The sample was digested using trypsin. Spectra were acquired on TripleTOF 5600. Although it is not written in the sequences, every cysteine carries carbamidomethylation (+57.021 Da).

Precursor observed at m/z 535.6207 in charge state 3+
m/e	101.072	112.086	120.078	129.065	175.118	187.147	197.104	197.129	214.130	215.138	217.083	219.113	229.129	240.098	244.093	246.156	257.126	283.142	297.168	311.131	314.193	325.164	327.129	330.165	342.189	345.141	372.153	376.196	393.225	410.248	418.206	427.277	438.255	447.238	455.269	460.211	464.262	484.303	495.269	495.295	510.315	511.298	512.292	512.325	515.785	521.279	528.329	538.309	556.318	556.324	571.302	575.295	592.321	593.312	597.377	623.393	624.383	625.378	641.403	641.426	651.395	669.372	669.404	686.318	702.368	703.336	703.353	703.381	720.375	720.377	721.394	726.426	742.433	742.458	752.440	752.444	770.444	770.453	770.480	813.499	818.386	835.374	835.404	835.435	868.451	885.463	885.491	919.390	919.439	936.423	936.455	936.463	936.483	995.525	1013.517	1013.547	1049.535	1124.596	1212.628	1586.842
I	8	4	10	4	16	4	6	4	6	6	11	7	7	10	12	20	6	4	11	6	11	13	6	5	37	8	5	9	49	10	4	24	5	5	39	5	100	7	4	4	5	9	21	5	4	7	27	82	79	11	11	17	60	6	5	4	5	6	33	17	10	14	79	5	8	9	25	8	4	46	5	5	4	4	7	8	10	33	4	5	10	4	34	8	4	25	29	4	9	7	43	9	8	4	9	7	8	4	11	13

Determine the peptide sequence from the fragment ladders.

The precursor has m/z 535.6207 and charge 3+, which gives a neutral mass of 1603.840 Da.

The y ions, taken from the C-terminus, build up from water plus a proton (19.018):
y1 175.118: +156.100 = R
y2 246.156: +71.038 = A
y3 393.225: +147.069 = F
y4 464.262: +71.037 = A
y5 592.321: +128.059 = Q
y6 720.377: +128.056 = Q
y7 835.404: +115.027 = D
y8 936.455: +101.051 = T
y9 1049.535: +113.080 = L/I
Going from the last y ion to the whole peptide (MH+): 555.31 = an open gap

b ions, from the N-terminus, starting at a proton (1.007):
b2 214.130: +213.123 = possibly G + R, or N + V
b3 342.189: +128.059 = Q
b4 455.269: +113.080 = L/I
b5 556.318: +101.049 = T
b6 669.404: +113.086 = L/I
b7 770.453: +101.049 = T
b8 885.491: +115.038 = D
b9 1013.547: +128.056 = Q
b11 1212.628: +199.081 = possibly A + Q
Delta mass, final b ion to full peptide (MH+ minus water): 374.21 = an open gap

What the steps support is [213.123 Da]QLTLTDQQAFAR; they leave the rest open. Each L may be isoleucine.

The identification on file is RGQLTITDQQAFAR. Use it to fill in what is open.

213.123 Da is RG, whose residues add up to 213.123.
The peptide's calculated mass is 1603.843 Da.

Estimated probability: 99%
Peak assignments:
ion	m/z
imm Q	101.072
imm R-NH3	112.086
imm F	120.078
y1+	175.118
b2-NH3+	197.104
internal LT-H2O	197.129
b2+	214.130
internal LT	215.138
internal TD	217.083
internal AF	219.113
y2-NH3+	229.129
internal DQ	244.093
y2+	246.156
internal QQ	257.126
a3+	314.193
b3-NH3+	325.164
internal TDQ-H2O	327.129
internal ITD	330.165
b3+	342.189
internal TDQ	345.141
internal DQQ	372.153
y3-NH3+	376.196
y3+	393.225
y7++	418.206
a4+	427.277
y4-NH3+	447.238
b4+	455.269
y8-NH3++	460.211
y4+	464.262
a5+	528.329
b5-H2O+	538.309
b5+	556.318
b10++	571.302
y5-NH3+	575.295
y5+	592.321
b6-H2O+	651.395
b6+	669.404
y6-NH3+	703.353
y6+	720.377
a7+	742.458
b7-H2O+	752.440
b7+	770.453
y7-NH3+	818.386
y7+	835.404
b8-NH3+	868.451
b8+	885.491
y8-NH3+	919.439
y8+	936.455
b9-H2O+	995.525
b9+	1013.547
y9+	1049.535
b11+	1212.628